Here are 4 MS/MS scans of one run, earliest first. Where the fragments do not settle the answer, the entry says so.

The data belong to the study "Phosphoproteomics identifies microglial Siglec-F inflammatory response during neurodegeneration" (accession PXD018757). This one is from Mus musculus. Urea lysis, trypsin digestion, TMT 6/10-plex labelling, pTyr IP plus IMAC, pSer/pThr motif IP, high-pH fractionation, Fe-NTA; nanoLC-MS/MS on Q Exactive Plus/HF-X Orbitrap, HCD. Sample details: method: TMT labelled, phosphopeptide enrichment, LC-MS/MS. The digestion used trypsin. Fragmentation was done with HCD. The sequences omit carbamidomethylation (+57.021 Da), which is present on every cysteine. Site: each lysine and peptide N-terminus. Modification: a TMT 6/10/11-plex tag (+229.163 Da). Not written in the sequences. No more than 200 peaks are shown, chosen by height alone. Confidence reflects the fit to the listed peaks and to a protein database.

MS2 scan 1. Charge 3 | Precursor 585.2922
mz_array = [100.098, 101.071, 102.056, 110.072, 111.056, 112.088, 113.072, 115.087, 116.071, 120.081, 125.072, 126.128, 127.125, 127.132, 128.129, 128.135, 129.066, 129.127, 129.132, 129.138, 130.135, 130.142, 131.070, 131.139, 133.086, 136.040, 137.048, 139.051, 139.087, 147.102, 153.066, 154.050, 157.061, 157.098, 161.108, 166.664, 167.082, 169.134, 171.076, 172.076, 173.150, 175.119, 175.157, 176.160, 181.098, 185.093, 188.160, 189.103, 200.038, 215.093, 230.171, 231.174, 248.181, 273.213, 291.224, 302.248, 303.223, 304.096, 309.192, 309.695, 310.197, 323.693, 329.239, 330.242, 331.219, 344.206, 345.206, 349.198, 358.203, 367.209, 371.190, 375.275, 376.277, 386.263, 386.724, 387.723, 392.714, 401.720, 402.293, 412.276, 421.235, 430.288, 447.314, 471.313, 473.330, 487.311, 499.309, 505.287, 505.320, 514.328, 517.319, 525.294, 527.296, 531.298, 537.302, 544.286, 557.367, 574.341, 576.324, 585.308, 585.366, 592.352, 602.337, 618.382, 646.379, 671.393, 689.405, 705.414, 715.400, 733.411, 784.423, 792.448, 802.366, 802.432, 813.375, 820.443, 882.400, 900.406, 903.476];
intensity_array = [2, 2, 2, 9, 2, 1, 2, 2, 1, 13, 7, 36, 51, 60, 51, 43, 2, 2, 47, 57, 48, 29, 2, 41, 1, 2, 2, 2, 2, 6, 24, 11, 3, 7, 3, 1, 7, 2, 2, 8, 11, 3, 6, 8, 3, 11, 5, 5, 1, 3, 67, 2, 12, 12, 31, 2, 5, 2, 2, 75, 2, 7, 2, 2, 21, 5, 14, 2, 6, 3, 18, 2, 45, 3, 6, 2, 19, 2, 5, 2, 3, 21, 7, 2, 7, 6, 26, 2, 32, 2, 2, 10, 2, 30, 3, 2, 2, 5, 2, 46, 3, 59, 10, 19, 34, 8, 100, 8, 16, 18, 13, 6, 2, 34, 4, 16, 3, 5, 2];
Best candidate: TVS[Phospho]FSSM[Oxidation]PSEK
Confidence: good, 95%
Modifications: phosphorylation on S3 and oxidation on M7
Cleavages seen: 6 of 10
Protein: Inactive phospholipase C-like protein 1 (Plcl1, Q3USB7)
Interpreted peaks:
102.056,imm. E
120.081,imm. F
126.128,tag reporter
127.125,tag reporter
127.132,tag reporter
128.129,tag reporter
128.135,tag reporter
129.127,tag reporter
129.132,tag reporter
129.138,tag reporter
130.135,tag reporter
130.142,tag reporter
131.139,tag reporter
157.098,int(PS-CO)
167.082,int(PS-H2O)
185.093,int(PS)
230.171,cleaved tag
231.174,cleaved tag isotope
303.223,a(1)
331.219,b(1)
345.206,y(4)++
376.277,y(1)
402.293,a(2)
412.276,b(2)-H2O
430.288,b(2)
487.311,y(2)-H2O
499.309,b(3)-H3PO4
505.320,y(2)
574.341,y(3)-H2O
592.352,y(3)
646.379,b(4)-H3PO4
671.393,y(4)-H2O
689.405,y(4)
733.411,b(5)-H3PO4
813.375,b(5)-H2O
820.443,b(6)-H3PO4
900.406,b(6)-H2O

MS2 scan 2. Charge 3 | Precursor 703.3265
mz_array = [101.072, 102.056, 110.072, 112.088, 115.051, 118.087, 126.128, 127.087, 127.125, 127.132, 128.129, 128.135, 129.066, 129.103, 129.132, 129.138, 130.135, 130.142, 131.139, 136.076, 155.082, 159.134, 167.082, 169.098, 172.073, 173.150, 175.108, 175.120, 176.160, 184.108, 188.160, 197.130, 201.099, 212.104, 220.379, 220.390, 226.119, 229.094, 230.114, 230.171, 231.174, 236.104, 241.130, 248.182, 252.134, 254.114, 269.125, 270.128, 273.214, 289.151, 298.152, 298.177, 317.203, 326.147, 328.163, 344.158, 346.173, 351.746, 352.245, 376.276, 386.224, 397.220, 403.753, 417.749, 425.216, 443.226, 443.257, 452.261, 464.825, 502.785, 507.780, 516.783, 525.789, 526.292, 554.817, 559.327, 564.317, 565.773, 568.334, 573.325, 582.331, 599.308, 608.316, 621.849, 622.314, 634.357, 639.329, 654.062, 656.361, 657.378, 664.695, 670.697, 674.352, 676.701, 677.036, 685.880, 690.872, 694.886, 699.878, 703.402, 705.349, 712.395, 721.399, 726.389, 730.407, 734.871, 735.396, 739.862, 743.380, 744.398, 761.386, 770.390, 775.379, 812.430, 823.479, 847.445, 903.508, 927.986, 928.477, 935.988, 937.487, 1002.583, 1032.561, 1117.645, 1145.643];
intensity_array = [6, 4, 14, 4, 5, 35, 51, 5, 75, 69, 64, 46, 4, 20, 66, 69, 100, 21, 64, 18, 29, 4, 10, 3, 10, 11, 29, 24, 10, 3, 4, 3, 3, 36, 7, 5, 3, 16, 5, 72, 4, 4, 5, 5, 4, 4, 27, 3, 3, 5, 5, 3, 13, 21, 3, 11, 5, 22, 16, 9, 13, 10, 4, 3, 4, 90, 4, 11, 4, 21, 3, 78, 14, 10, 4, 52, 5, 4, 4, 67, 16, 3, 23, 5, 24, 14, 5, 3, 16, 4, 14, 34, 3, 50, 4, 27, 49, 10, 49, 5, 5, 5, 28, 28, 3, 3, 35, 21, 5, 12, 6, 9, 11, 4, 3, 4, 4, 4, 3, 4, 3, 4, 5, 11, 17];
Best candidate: SCKS[Phospho]ELPS[Phospho]SAPGGGGV
Confidence: fair, 75%
Close rivals: SCKS[Phospho]ELPSS[Phospho]APGGGGV [speculative, 20%]
Protein: FXYD domain-containing ion transport regulator 7 (Fxyd7, P59648)
Interpreted peaks for the leading candidate:
102.056,imm. E
118.087,y(1)
126.128,tag reporter
127.125,tag reporter
127.132,tag reporter
128.129,tag reporter
128.135,tag reporter
129.132,tag reporter
129.138,tag reporter
130.135,tag reporter
130.142,tag reporter
131.139,tag reporter
172.073,int(GGG)
175.108,y(2)
212.104,int(PGG)
226.119,int(APG)
229.094,int(GGGG)
230.171,cleaved tag
231.174,cleaved tag isotope
269.125,int(PGGG)
270.128,int(PGGG) isotope
289.151,y(4)
317.203,b(1)
326.147,int(PGGGG)
346.173,y(5)
417.749,b(3)++
443.226,y(6)
452.261,b(4)-H3PO4++
516.783,b(5)-H3PO4++
565.773,b(5)++
573.325,b(6)-H3PO4++
621.849,b(7)-H3PO4++
622.314,b(6)++
705.349,b(8)-H3PO4++
903.508,b(4)-H3PO4
1032.561,b(5)-H3PO4
1145.643,b(6)-H3PO4

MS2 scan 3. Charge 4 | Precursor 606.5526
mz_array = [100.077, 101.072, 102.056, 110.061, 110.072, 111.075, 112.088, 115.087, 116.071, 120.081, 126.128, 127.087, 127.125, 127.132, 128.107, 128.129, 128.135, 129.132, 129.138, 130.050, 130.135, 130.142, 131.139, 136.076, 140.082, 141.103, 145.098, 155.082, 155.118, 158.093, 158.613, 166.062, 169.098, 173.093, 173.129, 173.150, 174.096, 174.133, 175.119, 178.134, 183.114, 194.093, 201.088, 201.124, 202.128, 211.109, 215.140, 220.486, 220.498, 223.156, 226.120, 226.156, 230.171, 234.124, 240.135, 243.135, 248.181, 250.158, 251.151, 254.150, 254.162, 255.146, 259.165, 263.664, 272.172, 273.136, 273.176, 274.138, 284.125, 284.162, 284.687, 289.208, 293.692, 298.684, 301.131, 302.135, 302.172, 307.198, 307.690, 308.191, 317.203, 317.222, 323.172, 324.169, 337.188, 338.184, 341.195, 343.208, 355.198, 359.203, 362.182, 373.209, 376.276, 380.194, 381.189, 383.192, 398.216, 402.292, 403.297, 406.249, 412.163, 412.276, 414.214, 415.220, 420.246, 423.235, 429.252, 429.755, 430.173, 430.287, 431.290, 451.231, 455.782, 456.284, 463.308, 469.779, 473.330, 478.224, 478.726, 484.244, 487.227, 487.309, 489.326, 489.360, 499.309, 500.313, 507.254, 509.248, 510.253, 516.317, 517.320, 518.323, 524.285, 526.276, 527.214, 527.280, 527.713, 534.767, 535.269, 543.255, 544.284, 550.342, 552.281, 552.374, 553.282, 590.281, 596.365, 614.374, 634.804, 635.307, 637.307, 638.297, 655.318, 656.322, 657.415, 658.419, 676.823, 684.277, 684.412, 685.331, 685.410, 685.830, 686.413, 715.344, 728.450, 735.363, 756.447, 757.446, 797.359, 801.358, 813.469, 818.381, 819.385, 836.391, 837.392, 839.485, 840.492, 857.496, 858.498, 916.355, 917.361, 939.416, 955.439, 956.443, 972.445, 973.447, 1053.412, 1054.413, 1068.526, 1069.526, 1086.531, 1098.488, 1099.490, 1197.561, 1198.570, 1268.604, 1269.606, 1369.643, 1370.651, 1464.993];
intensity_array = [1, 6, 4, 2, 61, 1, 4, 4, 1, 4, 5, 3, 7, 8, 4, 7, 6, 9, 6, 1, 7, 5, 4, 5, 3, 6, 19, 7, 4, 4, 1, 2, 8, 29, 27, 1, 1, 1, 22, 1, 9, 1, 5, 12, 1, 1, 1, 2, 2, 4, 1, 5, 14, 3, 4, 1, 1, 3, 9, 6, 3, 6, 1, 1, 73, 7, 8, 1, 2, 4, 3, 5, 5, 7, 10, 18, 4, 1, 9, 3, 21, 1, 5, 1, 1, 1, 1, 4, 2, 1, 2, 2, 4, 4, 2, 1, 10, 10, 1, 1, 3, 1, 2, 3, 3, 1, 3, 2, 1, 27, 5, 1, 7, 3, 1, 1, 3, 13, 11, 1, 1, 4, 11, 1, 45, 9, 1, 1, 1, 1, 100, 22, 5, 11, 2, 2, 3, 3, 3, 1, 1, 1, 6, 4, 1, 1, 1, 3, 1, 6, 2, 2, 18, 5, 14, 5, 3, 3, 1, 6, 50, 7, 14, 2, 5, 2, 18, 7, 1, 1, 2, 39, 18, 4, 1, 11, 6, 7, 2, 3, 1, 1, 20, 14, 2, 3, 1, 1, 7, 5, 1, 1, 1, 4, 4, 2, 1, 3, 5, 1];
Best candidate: SLSPAATVTAELHYEQGS[Phospho]PR
Confidence: firm, 99%
Modifications: phosphorylation on S18
Cleavages seen: 11 of 19
Protein: Phospholipid transfer protein C2CD2L (C2cd2l, Q80X80)
Interpreted peaks:
101.072,imm. Q
102.056,imm. E
110.072,imm. H
111.075,imm. H isotope
112.088,imm. R-NH3
126.128,tag reporter
127.125,tag reporter
127.132,tag reporter
128.129,tag reporter
128.135,tag reporter
129.132,tag reporter
129.138,tag reporter
130.135,tag reporter
130.142,tag reporter
131.139,tag reporter
136.076,imm. Y
141.103,int(PA-CO)
145.098,int(AT-CO)
155.082,int(AT-H2O)
158.093,y(1)-NH3
169.098,int(PA)
173.093,int(AT)
173.129,int(LS-CO)
174.096,int(AT) isotope
174.133,int(LS-CO) isotope
175.119,y(1)
183.114,int(LS-H2O)
201.088,int(AE)
201.124,int(LS)
202.128,int(LS) isotope
215.140,int(EL-CO)
223.156,int(LH-CO)
230.171,cleaved tag
240.135,int(PAA)
243.135,int(EL)
251.151,int(LH)
254.162,y(2)-H2O
255.146,y(2)-NH3
272.172,y(2)
273.136,int(HY-CO)
273.176,y(2) isotope
274.138,int(HY-CO) isotope
284.125,int(TAE-H2O)
284.162,int(TVT-H2O)
289.208,a(1)
301.131,int(HY)
302.135,int(TAE)
302.172,int(TVT)
317.203,b(1)
341.195,y(3)-H3PO4
362.182,int(ELH-H2O)
373.209,int(ATVT)
380.194,int(ELH)
398.216,y(4)-H3PO4
402.292,a(2)
403.297,a(2) isotope
412.163,int(HYE-H2O)
412.276,b(2)-H2O
414.214,int(LHY)
415.220,int(TAEL)
430.173,int(HYE)
430.287,b(2)
431.290,b(2) isotope
451.231,int(AELH)
478.224,y(8)-H3PO4++
478.726,y(8)-H3PO4++ isotope
489.326,a(3)
499.309,b(3)-H2O
500.313,b(3)-H2O isotope
517.320,b(3)
518.323,b(3) isotope
526.276,y(5)-H3PO4
527.214,y(8)++
527.280,y(5)-H3PO4 isotope
534.767,y(9)-H3PO4++
535.269,y(9)-H3PO4++ isotope
543.255,int(ELHY)
596.365,b(4)-H2O
614.374,b(4)
634.804,y(11)-H3PO4++
655.318,y(6)-H3PO4
656.322,y(6)-H3PO4 isotope
657.415,a(5)
658.419,a(5) isotope
685.331,y(12)-H3PO4++
685.410,b(5)
685.830,y(12)-H3PO4++ isotope
686.413,b(5) isotope
728.450,a(6)
756.447,b(6)
757.446,b(6) isotope
818.381,y(7)-H3PO4
819.385,y(7)-H3PO4 isotope
839.485,b(7)-H2O
840.492,b(7)-H2O isotope
857.496,b(7)
858.498,b(7) isotope
916.355,y(7)
917.361,y(7) isotope
955.439,y(8)-H3PO4
956.443,y(8)-H3PO4 isotope
1053.412,y(8)
1054.413,y(8) isotope
1068.526,y(9)-H3PO4
1069.526,y(9)-H3PO4 isotope
1197.561,y(10)-H3PO4
1198.570,y(10)-H3PO4 isotope
1268.604,y(11)-H3PO4
1269.606,y(11)-H3PO4 isotope
1369.643,y(12)-H3PO4
1370.651,y(12)-H3PO4 isotope

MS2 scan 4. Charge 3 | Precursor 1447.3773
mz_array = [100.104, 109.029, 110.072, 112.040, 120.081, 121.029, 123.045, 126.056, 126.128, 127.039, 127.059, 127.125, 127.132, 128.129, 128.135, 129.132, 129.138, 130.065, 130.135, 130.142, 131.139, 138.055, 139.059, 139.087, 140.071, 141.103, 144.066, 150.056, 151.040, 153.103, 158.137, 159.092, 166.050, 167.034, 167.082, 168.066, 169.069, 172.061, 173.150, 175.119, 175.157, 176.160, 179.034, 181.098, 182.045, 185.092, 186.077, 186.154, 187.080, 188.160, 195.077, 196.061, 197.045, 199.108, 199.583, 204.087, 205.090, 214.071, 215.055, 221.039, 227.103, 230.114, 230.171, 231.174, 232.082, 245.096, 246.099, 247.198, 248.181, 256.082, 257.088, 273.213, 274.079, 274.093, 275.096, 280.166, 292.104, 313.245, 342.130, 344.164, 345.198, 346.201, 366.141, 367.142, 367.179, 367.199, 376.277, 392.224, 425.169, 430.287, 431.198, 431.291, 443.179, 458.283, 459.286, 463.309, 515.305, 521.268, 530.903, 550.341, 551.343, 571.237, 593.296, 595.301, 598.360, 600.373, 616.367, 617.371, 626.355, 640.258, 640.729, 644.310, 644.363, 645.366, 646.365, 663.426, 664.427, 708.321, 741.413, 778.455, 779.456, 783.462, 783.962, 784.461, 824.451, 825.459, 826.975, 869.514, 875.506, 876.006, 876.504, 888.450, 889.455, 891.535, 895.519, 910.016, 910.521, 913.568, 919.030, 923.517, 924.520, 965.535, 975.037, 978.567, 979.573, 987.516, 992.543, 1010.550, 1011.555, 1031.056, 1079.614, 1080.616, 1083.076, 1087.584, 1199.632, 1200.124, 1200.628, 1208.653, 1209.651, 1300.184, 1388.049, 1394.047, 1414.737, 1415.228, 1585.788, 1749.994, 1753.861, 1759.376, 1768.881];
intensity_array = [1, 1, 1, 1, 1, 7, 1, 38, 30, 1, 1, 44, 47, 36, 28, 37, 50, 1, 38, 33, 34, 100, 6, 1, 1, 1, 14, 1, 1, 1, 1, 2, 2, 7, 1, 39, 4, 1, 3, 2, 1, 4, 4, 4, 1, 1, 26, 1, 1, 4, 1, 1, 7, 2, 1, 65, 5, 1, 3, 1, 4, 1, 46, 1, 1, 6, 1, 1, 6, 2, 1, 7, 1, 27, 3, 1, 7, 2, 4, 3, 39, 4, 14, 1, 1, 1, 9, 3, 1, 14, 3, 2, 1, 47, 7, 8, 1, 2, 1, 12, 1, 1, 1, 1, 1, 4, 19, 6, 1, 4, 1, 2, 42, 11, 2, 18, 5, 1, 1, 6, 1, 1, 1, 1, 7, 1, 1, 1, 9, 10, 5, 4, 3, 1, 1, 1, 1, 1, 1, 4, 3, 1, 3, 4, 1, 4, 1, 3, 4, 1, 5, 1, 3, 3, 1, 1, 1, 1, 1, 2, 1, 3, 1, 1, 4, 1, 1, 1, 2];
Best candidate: DLWPM[Oxidation]VSPEDTQSLSFSEES[Phospho]PSKETSLDISSK
Confidence: fair, 80%
Close rivals: DLWPM[Oxidation]VS[Phospho]PEDTQSLSFSEESPSKETSLDISSK [speculative, 10%]
Protein: Microtubule-associated protein 1A (Map1a, Q9QYR6)
Interpreted peaks for the leading candidate:
120.081,imm. F
126.128,tag reporter
127.125,tag reporter
127.132,tag reporter
128.129,tag reporter
128.135,tag reporter
129.132,tag reporter
129.138,tag reporter
130.135,tag reporter
130.142,tag reporter
131.139,tag reporter
159.092,imm. W
230.171,cleaved tag
231.174,cleaved tag isotope
342.130,int(PED)
344.164,int(PM[Oxidation]V)
345.198,b(1)
346.201,b(1) isotope
376.277,y(1)
430.287,a(2)
431.198,int(PM[Oxidation]VS)
431.291,a(2) isotope
443.179,int(PEDT)
458.283,b(2)
459.286,b(2) isotope
463.309,y(2)
550.341,y(3)
551.343,y(3) isotope
571.237,int(PEDTQ)
616.367,a(3)
617.371,a(3) isotope
626.355,b(3)-H2O
644.363,b(3)
645.366,b(3) isotope
646.365,b(3) 2nd isotope
663.426,y(4)
664.427,y(4) isotope
741.413,b(4)
778.455,y(5)
779.456,y(5) isotope
783.462,y(10)++
783.962,y(10)++ isotope
784.461,y(10)++ 2nd isotope
824.451,b(5)-CH4SO
825.459,b(5)-CH4SO isotope
826.975,y(11)++
875.506,y(12)++
876.006,y(12)++ isotope
876.504,y(12)++ 2nd isotope
888.450,b(5)
889.455,b(5) isotope
891.535,y(6)
910.016,y(13)-H3PO4++
910.521,y(13)-H3PO4++ isotope
923.517,b(6)-CH4SO
924.520,b(6)-CH4SO isotope
978.567,y(7)
979.573,y(7) isotope
987.516,b(6)
1010.550,b(7)-CH4SO
1011.555,b(7)-CH4SO isotope
1079.614,y(8)
1080.616,y(8) isotope
1199.632,y(18)-H3PO4++
1200.124,y(18)-H3PO4++ isotope
1200.628,y(18)-H3PO4++ 2nd isotope
1208.653,y(9)
1209.651,y(9) isotope
1749.994,y(12)